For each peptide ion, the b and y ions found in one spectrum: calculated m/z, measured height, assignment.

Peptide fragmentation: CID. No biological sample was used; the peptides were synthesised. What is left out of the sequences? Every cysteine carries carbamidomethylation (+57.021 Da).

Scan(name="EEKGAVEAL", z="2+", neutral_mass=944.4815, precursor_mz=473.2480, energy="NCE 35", mz_array=np.array([407.701, 332.182, 203.139, 814.394, 408.727, 743.357, 614.314, 431.250, 687.404, 387.187, 515.246, 559.309, 259.092, 344.205, 444.209, 372.182]), intensity_array=np.array([100, 89, 75, 36, 27, 27, 22, 18, 15, 5, 5, 5, 4, 4, 4, 2]), annotation=["b8^2+", "y3", "y2", "b8", "y8^2+", "b7", "b6", "y4", "y7", "b3", "b5", "y6", "b2", "y7^2+", "b4", "b7^2+"])

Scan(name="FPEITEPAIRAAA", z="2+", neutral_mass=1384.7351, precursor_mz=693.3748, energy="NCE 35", mz_array=np.array([669.404, 899.495, 648.851, 798.447, 1012.579, 619.841, 717.345, 374.171, 1141.621, 487.255, 388.230, 613.332, 588.303, 245.128, 998.519, 577.814, 571.314, 501.314, 572.352, 335.206, 885.435, 1154.620, 506.793, 814.398]), intensity_array=np.array([100, 76, 37, 29, 23, 21, 21, 16, 16, 12, 10, 10, 7, 6, 6, 5, 4, 3, 3, 2, 2, 2, 1, 1]), annotation=["y7", "y9", "b12^2+", "y8", "y10", "y12^2+", "b6", "b3", "y11", "b4", "y4", "b11^2+", "b5", "b2", "b9", "b10^2+", "y11^2+", "y5", "y6", "y7^2+", "b8", "b10", "y10^2+", "b7"])

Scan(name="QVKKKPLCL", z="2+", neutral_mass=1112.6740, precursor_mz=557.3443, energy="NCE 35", mz_array=np.array([491.797, 493.315, 502.269, 886.554, 292.133, 443.781, 484.324, 630.364, 758.459, 822.556, 228.134, 612.419]), intensity_array=np.array([100, 39, 16, 11, 9, 9, 9, 9, 9, 7, 5, 5]), annotation=["b8^2+", "y8^2+", "y4", "y7", "y2", "y7^2+", "b4", "y5", "y6", "b7", "b2", "b5"])

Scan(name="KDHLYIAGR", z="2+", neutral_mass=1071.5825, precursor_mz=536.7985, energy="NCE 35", mz_array=np.array([415.238, 579.325, 472.751, 692.409, 829.468, 944.495, 416.262, 494.272, 657.336, 303.178, 175.119, 381.188, 244.129, 898.478, 770.420, 208.634, 232.140, 841.457, 421.232, 329.171, 346.708, 449.743, 385.713]), intensity_array=np.array([100, 81, 64, 53, 50, 25, 24, 22, 14, 11, 10, 10, 9, 9, 7, 5, 4, 4, 3, 2, 2, 2, 1]), annotation=["y7^2+", "y5", "y8^2+", "y6", "y7", "y8", "y4", "b4", "b5", "y3", "y1", "b3", "b2", "b8", "b6", "y4^2+", "y2", "b7", "b7^2+", "b5^2+", "y6^2+", "b8^2+", "b6^2+"])

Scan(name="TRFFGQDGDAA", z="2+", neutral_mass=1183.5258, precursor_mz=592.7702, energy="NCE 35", mz_array=np.array([548.246, 512.728, 552.293, 737.373, 1024.448, 633.247, 852.400, 448.167, 927.384, 258.156, 576.226, 609.314, 405.224, 426.704, 909.421, 333.140, 780.316]), intensity_array=np.array([100, 18, 15, 14, 13, 7, 7, 6, 6, 5, 5, 4, 3, 3, 3, 2, 2]), annotation=["b10^2+", "b9^2+", "b4", "b6", "b9", "y7", "b7", "y5", "y9", "b2", "y6", "b5", "b3", "b7^2+", "b8", "y4", "y8"])

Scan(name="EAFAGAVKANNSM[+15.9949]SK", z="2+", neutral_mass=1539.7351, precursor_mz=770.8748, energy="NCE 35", mz_array=np.array([895.430, 994.499, 670.835, 1122.557, 597.301, 646.320, 547.251, 696.298, 706.354, 845.452, 561.782, 1065.536, 1193.594, 697.822, 348.155, 468.212, 582.255, 959.495, 1073.537, 234.145, 381.180, 419.193, 1160.569, 1307.605, 1394.637, 448.219, 476.214, 533.271]), intensity_array=np.array([100, 64, 58, 50, 33, 33, 31, 31, 31, 19, 17, 17, 17, 14, 11, 11, 11, 11, 8, 6, 6, 6, 6, 6, 6, 3, 3, 3]), annotation=["y8", "y9", "y13^2+", "y11", "y12^2+", "b7", "b6", "y6", "y14^2+", "b9", "y11^2+", "y10", "y12", "b14^2+", "b3", "y4", "y5", "b10", "b11", "y2", "y3", "b4", "b12", "b13", "b14", "y8^2+", "b5", "y10^2+"])

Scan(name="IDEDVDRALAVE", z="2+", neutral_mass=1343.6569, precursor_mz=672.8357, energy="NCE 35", mz_array=np.array([599.309, 1098.543, 549.775, 1027.505, 318.166, 247.129, 1197.611, 502.287, 914.421, 514.256, 773.415, 558.780, 572.256, 843.384, 431.250, 494.259, 358.161, 473.188, 616.294, 658.388, 872.484, 1116.553, 229.118, 457.714, 687.283, 987.511, 329.698, 436.745]), intensity_array=np.array([100, 97, 90, 84, 22, 21, 21, 17, 16, 12, 12, 10, 10, 10, 7, 7, 5, 5, 5, 5, 5, 5, 3, 3, 3, 3, 2, 2]), annotation=["b11^2+", "b10", "b10^2+", "b9", "y3", "y2", "b11", "y5", "b8", "b9^2+", "y7", "y10^2+", "b5", "b7", "y4", "y9^2+", "b3", "b4", "y11^2+", "y6", "y8", "y10", "b2", "b8^2+", "b6", "y9", "y6^2+", "y8^2+"])

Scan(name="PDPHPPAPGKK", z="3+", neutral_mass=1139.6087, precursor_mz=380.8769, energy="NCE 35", mz_array=np.array([464.772, 347.716, 447.199, 497.759, 213.087, 694.425, 522.285, 356.674, 597.372, 147.113, 416.245, 429.282, 332.229, 500.319, 224.103, 712.341, 215.145, 272.629, 433.711, 166.618, 299.190, 310.140, 544.251, 275.208, 321.156, 866.416]), intensity_array=np.array([100, 98, 65, 49, 37, 30, 13, 12, 10, 9, 9, 9, 7, 7, 5, 4, 3, 3, 3, 2, 2, 2, 2, 1, 1, 1]), annotation=["y9^2+", "y7^2+", "b4", "b10^2+", "b2", "y7", "y10^2+", "b7^2+", "y6", "y1", "y8^2+", "y4", "y3", "y5", "b4^2+", "b7", "y4^2+", "b5^2+", "b9^2+", "y3^2+", "y6^2+", "b3", "b5", "y2", "b6^2+", "b9"])

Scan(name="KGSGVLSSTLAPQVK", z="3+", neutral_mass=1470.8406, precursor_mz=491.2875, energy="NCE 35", mz_array=np.array([471.293, 542.330, 501.285, 465.766, 655.414, 663.375, 409.224, 817.441, 328.211, 378.734, 429.246]), intensity_array=np.array([100, 89, 53, 47, 32, 26, 11, 11, 5, 5, 5]), annotation=["y4", "y5", "b11^2+", "y9^2+", "y6", "b14^2+", "b9^2+", "b9", "y6^2+", "y7^2+", "b5"])

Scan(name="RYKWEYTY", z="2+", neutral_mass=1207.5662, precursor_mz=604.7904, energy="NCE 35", mz_array=np.array([926.452, 514.253, 763.389, 283.129, 448.267, 463.730, 634.346, 320.172, 446.192, 182.081, 1027.500, 382.198, 317.677, 575.235, 761.314, 889.409, 1052.472]), intensity_array=np.array([100, 98, 95, 55, 41, 39, 32, 16, 14, 11, 11, 9, 7, 7, 5, 2, 2]), annotation=["b6", "b7^2+", "b5", "y2", "b3", "b6^2+", "b4", "b2", "y3", "y1", "b7", "b5^2+", "b4^2+", "y4", "y5", "y6", "y7"])

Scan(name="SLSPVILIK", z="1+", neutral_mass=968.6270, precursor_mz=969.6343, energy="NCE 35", mz_array=np.array([682.486, 710.445, 823.529, 597.361, 769.518, 486.365, 373.281, 484.277, 882.602, 585.433]), intensity_array=np.array([100, 79, 45, 41, 36, 34, 22, 16, 3, 1]), annotation=["y6", "b7", "b8", "b6", "y7", "y4", "y3", "b5", "y8", "y5"])

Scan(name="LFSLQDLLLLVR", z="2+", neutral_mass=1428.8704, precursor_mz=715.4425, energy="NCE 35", mz_array=np.array([1169.725, 500.355, 969.609, 387.271, 841.551, 613.440, 1043.614, 274.187, 930.529, 1156.698, 1255.766, 726.524, 1082.693, 261.160, 589.334, 348.192, 658.900, 817.445, 704.361, 585.366, 461.276, 485.308, 541.850, 1316.794]), intensity_array=np.array([100, 88, 88, 70, 68, 47, 37, 33, 32, 24, 24, 23, 23, 18, 18, 15, 15, 13, 12, 8, 6, 4, 4, 1]), annotation=["y10", "y4", "y8", "y3", "y7", "y5", "b9", "y2", "b8", "b10", "b11", "y6", "y9", "b2", "b5", "b3", "y11^2+", "b7", "b6", "y10^2+", "b4", "y8^2+", "y9^2+", "y11"])

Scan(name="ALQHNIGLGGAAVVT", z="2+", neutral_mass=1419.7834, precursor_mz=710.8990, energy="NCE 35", mz_array=np.array([601.836, 651.370, 552.301, 847.478, 1202.664, 1103.596, 677.373, 574.320, 744.425, 1032.558, 517.298, 904.500, 219.134, 687.404, 734.394, 961.521, 318.202, 389.239, 564.289]), intensity_array=np.array([100, 91, 34, 14, 13, 10, 9, 6, 6, 6, 4, 3, 2, 2, 2, 2, 1, 1, 1]), annotation=["b13^2+", "b14^2+", "b12^2+", "b8", "b13", "b12", "b6", "y7", "y9", "b11", "y6", "b9", "y2", "y8", "b7", "b10", "y3", "y4", "b5"])

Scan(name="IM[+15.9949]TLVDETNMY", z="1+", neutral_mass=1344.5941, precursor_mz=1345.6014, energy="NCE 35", mz_array=np.array([1164.527, 1033.487, 818.396, 919.444, 574.327, 689.354, 1085.482, 772.282, 871.350, 657.255, 984.434, 475.258, 528.212, 427.165]), intensity_array=np.array([100, 24, 10, 10, 8, 8, 8, 6, 6, 3, 3, 2, 2, 1]), annotation=["b10", "b9", "b7", "b8", "b5", "b6", "y9", "y6", "y7", "y5", "y8", "b4", "y4", "y3"])